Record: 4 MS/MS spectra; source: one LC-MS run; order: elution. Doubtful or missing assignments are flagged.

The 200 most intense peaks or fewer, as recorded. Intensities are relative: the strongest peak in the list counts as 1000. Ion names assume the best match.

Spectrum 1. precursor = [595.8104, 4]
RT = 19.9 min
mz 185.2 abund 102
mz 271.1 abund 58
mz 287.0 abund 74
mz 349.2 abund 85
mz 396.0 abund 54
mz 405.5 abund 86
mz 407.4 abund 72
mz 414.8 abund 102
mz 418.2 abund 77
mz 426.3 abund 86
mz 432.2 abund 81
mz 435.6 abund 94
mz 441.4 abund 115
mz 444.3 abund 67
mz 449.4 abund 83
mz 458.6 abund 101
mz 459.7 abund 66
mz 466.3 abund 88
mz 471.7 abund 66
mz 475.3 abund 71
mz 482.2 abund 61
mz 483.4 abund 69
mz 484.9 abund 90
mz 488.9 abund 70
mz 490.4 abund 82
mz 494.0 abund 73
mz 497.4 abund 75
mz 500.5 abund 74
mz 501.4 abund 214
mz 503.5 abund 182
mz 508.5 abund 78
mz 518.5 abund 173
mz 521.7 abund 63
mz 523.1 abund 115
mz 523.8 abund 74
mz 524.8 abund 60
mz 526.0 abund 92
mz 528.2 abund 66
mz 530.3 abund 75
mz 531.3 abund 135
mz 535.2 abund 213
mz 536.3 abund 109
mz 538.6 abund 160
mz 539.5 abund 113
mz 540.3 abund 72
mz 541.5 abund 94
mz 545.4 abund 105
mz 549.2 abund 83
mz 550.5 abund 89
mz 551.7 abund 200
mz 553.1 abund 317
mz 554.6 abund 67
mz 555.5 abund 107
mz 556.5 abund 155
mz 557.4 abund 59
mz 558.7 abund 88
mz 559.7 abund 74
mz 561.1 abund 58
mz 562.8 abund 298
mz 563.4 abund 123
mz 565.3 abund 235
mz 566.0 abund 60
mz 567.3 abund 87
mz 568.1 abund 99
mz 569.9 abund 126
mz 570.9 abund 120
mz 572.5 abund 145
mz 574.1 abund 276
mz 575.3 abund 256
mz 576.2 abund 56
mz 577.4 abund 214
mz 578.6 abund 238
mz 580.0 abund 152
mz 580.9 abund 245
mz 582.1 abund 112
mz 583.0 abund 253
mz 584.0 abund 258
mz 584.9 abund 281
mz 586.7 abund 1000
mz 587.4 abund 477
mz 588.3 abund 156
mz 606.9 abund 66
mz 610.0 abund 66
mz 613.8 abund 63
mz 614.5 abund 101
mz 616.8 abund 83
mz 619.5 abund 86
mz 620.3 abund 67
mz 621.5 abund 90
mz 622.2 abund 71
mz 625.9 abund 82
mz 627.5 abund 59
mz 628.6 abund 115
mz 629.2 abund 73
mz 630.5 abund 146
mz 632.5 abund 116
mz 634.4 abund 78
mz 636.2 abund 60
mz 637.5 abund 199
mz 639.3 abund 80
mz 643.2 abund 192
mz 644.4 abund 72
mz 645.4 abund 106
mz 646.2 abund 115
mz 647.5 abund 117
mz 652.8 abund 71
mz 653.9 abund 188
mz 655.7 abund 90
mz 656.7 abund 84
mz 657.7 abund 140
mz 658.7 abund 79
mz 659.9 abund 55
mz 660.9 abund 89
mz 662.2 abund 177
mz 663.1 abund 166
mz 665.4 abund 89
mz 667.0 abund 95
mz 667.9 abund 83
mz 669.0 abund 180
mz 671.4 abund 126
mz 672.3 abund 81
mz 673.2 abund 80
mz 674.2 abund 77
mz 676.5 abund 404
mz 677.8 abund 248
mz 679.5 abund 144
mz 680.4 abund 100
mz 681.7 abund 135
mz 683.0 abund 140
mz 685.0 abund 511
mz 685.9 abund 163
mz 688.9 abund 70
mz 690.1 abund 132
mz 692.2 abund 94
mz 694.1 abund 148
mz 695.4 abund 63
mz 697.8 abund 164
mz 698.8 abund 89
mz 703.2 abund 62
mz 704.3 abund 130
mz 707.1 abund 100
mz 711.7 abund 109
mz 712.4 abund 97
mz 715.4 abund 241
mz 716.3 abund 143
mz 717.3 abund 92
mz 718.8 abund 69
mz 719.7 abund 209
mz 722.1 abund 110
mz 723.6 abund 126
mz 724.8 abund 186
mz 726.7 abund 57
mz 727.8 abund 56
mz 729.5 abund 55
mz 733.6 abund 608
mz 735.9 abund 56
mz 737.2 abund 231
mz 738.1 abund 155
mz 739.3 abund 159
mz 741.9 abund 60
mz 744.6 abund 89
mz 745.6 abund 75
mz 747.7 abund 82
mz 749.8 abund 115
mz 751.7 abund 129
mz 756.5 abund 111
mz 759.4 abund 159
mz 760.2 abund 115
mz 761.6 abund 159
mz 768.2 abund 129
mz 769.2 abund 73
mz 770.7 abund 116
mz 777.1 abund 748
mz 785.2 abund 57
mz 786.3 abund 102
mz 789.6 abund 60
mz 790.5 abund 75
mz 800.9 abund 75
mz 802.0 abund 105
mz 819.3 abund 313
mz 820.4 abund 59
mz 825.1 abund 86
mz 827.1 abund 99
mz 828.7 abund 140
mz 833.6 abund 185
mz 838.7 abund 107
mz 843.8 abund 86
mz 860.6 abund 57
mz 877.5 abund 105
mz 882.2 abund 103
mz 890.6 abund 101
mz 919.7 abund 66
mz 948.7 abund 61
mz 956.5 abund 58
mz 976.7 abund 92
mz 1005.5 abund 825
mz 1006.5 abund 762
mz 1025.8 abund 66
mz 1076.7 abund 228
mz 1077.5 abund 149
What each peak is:
ion	m/z
y5	632.5
y11++	676.5
y12++ +N	733.6
y13++ +S	777.1
y14++ +L	833.6
y15++ +N	890.6
b6	715.4
b17++	1005.5
b6 M+1	716.3
Likeliest peptide: RDNNTNLSNYSDKIIM[+15.9949]IKPK
Assignment confidence: 0.55

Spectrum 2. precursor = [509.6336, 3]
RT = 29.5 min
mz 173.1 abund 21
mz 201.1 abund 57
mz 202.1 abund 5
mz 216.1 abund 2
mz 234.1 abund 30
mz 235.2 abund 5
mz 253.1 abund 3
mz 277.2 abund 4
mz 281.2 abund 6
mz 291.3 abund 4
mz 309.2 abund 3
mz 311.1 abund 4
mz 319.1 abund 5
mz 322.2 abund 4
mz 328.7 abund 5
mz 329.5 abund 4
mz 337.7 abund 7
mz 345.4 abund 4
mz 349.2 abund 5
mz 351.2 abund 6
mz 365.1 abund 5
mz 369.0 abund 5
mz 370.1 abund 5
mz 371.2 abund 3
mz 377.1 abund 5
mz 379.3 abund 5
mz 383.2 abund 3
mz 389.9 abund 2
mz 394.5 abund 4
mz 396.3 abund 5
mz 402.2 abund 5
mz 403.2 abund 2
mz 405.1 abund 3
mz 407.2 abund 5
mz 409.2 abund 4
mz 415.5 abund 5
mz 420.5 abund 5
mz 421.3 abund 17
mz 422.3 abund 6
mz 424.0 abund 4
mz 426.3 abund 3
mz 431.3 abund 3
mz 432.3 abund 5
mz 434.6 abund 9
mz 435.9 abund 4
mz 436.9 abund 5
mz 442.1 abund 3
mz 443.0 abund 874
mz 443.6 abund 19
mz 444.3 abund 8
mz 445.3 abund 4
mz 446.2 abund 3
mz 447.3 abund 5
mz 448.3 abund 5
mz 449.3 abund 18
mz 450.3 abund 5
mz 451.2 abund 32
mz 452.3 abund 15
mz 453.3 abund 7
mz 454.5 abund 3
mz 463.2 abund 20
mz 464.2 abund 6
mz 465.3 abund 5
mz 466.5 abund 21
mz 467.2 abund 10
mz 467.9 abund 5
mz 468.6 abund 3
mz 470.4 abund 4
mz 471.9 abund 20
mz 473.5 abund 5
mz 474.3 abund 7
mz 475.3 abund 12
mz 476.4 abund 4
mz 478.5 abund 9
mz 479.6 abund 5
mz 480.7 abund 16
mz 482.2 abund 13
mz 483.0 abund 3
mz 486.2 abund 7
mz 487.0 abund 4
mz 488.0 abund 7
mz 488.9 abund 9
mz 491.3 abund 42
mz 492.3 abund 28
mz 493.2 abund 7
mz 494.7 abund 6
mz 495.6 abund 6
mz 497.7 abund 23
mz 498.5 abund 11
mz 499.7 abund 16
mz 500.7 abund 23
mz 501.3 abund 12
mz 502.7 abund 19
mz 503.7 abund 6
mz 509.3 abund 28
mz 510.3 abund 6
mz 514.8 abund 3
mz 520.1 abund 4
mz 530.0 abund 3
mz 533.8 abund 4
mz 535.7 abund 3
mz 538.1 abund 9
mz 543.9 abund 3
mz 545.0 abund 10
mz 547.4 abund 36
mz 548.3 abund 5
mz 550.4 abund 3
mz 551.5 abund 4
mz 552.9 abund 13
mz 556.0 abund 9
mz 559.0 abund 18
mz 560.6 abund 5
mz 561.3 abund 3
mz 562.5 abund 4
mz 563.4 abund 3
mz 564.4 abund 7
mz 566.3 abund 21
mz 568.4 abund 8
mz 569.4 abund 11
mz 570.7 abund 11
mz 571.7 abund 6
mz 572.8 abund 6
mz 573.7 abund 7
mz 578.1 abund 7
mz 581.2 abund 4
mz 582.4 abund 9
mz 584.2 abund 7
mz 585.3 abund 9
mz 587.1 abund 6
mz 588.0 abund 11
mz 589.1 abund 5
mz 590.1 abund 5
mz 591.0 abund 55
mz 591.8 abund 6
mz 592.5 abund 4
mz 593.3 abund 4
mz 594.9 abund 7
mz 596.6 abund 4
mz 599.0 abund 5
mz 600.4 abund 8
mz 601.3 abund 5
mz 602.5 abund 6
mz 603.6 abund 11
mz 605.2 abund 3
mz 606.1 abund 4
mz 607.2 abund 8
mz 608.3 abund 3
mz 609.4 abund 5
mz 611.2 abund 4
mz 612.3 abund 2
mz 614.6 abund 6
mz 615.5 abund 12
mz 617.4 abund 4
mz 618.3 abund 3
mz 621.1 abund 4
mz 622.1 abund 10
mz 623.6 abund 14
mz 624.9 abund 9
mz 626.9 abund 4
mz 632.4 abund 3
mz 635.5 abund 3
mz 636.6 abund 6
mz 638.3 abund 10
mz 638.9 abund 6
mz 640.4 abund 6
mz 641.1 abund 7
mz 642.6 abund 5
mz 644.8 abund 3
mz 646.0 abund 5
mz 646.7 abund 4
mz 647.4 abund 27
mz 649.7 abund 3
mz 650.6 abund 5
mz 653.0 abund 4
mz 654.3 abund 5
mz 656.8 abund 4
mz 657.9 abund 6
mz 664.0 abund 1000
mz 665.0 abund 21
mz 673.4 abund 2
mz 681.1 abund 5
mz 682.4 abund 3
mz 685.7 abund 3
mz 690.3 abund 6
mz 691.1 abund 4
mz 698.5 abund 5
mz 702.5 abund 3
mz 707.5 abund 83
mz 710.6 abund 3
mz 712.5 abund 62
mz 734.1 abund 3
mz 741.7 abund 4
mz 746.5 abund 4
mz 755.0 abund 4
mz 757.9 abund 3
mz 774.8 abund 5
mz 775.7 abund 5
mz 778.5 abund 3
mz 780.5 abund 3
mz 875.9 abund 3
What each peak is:
ion	m/z
y2 +SK	234.1
y8++	466.5
y12++	664.0
y12+++	443.0
y13++ +S	707.5
b2 +IS	201.1
b12++	647.4
a2	173.1
Likeliest peptide: ISPLANLKLEVDSK
Assignment confidence: 0.95
PTMs: none
Bonds covered: 4 of 13
Organism: Mesomycoplasma hyopneumoniae
Residues the ladder does not order: P3-N6, L7-D12, S13-K14

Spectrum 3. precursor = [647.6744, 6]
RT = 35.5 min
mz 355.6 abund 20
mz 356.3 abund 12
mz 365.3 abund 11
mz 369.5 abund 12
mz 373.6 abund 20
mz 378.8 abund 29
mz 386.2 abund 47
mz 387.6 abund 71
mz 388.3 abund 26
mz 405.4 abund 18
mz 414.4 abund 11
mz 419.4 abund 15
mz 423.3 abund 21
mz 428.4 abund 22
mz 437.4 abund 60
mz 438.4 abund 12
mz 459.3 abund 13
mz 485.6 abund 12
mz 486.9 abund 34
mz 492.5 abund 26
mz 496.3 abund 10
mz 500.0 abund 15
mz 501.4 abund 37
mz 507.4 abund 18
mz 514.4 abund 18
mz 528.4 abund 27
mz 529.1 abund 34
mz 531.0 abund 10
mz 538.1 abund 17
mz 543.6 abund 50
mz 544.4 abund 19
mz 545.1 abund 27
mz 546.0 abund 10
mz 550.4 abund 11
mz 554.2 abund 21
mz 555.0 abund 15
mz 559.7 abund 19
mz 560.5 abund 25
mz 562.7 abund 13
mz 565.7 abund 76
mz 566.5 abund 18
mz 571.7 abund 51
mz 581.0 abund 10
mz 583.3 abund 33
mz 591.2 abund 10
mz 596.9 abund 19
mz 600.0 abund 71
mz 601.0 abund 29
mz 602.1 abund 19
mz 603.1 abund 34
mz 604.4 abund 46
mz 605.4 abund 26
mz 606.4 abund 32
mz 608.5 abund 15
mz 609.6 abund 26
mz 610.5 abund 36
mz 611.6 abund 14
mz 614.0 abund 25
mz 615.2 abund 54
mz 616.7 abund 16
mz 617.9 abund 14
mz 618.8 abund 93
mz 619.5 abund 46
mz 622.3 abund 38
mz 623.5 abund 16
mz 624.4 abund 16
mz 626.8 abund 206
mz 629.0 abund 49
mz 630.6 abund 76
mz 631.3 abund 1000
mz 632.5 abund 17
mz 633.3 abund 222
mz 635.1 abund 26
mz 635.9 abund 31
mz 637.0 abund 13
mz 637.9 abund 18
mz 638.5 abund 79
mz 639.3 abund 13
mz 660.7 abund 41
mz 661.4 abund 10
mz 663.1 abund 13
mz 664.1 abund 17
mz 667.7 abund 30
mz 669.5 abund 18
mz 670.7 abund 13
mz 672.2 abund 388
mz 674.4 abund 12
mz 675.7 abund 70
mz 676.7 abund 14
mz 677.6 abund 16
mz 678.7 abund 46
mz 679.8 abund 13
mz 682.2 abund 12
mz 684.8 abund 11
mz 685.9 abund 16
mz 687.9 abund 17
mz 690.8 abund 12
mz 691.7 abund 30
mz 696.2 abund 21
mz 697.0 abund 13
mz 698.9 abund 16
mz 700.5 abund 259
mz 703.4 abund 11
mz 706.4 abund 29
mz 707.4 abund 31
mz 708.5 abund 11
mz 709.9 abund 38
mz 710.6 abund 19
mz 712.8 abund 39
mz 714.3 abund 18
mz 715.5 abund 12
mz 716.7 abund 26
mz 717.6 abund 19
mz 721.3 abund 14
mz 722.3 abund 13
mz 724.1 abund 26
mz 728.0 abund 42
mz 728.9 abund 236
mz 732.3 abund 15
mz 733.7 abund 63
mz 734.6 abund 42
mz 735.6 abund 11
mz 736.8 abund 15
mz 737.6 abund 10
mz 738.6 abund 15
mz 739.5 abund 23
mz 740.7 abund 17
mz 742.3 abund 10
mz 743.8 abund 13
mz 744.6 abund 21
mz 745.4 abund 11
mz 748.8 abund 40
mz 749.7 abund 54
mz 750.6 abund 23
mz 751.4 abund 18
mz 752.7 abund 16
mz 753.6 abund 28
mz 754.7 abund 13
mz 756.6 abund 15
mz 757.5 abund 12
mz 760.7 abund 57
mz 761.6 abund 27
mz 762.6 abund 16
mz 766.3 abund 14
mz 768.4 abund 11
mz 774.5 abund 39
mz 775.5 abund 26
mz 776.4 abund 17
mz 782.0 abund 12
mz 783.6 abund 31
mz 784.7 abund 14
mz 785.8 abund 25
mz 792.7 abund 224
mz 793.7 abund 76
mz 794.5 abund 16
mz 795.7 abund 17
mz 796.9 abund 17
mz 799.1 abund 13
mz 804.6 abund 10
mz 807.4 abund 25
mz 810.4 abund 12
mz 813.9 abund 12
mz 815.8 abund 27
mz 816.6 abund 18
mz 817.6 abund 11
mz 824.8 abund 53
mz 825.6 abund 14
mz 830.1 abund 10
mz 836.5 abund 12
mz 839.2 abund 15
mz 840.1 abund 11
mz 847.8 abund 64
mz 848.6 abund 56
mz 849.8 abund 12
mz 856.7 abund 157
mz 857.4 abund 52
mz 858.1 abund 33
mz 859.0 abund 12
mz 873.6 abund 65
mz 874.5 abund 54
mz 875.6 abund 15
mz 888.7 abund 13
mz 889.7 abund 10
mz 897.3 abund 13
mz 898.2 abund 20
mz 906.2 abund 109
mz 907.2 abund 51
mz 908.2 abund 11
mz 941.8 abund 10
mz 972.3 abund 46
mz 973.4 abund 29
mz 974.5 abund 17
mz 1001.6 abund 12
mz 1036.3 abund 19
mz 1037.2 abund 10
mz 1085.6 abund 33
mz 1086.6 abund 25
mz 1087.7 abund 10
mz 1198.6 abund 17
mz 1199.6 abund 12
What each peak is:
ion	m/z
y3 +PNR	386.2
y10++	618.8
y13++ +SM[+15.9949]I	792.7
y14++ +Q	856.7
y15++ +V	906.2
Likeliest peptide: IEASDLDEVLLVGGSTRM[+15.9949]PAVQSM[+15.9949]IEHTLNKKPNR
Assignment confidence: 0.90
PTMs: oxidation on M18 and oxidation on M24
Bonds covered: 5 of 34
Organism: Mesomycoplasma hyopneumoniae
Residues the ladder does not order: I1-A20, S23-I25, E26-K32, P33-R35

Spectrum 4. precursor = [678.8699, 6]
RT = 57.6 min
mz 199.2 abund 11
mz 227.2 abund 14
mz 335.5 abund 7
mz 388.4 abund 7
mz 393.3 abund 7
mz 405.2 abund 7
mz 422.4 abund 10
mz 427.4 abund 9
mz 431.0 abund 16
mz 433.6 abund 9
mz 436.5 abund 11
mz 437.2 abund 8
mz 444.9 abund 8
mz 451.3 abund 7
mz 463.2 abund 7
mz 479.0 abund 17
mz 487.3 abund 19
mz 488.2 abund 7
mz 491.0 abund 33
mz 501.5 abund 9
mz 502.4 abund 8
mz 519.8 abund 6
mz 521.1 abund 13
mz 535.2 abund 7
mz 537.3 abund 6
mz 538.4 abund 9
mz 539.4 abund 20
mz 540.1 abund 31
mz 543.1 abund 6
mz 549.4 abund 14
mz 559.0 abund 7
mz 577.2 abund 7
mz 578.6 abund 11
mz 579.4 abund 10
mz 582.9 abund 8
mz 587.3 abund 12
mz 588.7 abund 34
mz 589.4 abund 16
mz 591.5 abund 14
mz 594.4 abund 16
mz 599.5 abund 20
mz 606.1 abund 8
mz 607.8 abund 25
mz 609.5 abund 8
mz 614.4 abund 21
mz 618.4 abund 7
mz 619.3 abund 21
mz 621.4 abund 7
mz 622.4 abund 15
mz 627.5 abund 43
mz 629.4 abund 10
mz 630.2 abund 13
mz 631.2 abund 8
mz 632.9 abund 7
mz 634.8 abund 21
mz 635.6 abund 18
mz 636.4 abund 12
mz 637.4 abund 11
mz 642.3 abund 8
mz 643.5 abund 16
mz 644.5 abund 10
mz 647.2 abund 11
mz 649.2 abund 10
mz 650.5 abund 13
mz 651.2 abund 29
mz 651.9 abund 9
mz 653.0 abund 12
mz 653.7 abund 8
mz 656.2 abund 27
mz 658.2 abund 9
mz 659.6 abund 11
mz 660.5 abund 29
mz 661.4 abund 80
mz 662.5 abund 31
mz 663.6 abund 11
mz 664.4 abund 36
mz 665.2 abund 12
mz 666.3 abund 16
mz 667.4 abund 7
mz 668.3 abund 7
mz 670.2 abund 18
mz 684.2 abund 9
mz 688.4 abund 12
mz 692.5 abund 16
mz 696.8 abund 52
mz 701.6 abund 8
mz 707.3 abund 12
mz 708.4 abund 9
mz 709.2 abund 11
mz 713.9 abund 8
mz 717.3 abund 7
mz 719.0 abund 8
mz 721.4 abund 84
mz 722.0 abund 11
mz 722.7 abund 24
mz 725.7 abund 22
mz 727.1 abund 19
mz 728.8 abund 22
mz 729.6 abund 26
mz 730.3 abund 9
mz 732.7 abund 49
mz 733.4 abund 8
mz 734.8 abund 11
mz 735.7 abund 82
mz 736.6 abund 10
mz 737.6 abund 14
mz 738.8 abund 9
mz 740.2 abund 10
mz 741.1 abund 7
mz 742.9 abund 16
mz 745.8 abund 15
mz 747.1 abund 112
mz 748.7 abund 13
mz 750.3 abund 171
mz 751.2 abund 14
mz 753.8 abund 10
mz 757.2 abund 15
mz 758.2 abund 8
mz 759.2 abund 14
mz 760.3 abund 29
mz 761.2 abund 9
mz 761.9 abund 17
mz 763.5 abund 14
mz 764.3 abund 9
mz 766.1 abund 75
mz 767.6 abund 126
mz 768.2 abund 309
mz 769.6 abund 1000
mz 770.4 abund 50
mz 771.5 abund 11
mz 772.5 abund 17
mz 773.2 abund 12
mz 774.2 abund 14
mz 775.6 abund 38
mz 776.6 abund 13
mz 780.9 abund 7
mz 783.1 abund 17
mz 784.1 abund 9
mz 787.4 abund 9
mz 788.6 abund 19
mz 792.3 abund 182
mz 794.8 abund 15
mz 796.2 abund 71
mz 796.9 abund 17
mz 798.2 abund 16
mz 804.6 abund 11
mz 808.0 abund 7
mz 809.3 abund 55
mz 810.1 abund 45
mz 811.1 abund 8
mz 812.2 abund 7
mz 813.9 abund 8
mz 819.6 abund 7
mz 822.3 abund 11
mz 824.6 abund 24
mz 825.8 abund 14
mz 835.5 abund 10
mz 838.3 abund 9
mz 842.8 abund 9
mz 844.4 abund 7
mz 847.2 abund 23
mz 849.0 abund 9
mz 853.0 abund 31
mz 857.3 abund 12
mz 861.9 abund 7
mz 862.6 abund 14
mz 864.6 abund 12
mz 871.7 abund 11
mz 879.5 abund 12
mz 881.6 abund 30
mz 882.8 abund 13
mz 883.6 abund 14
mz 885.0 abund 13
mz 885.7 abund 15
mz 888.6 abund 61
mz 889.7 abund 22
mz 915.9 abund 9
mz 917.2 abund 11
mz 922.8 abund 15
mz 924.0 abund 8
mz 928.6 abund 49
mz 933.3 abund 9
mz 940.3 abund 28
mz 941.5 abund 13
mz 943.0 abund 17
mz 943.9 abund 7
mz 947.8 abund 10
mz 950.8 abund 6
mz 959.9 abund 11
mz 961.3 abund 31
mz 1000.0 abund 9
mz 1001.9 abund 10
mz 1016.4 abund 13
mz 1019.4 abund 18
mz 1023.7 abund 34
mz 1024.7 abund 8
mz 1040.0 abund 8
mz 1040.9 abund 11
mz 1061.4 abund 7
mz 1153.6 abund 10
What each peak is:
ion	m/z
y12++	735.7
b6	661.4
b7 +N	775.6
b8 +L	888.6
b6 M+1	662.5
b7 M+1	776.6
b8 M+1	889.7
Likeliest peptide: ILIAHLNLLADVENLNKFSADFFGDQEIKEEPIRR
Assignment confidence: 0.95
PTMs: none
Bonds covered: 4 of 34
Organism: Mesomycoplasma hyopneumoniae
Residues the ladder does not order: I1-L6, L9-F23, G24-R35

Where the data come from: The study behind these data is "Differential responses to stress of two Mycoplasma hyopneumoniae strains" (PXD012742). Species listed for the study: Mesomycoplasma hyopneumoniae J and Mesomycoplasma hyopneumoniae 7448. Protein extracts TCA-acetone precipitated, urea solubilised, reduced, alkylated, trypsin digested, HLB desalted; nanoLC on PepMap C18 with Orbitrap Elite data-dependent top-15 MS/MS, two technical replicates per biological replicate. Conditions of this sample: strain: 7448; treatment: control (no stress). Protease used: trypsin. MS instrument: LTQ Orbitrap Elite | fragmentation: CID. Fragment m/z values are accurate only to about 0.5.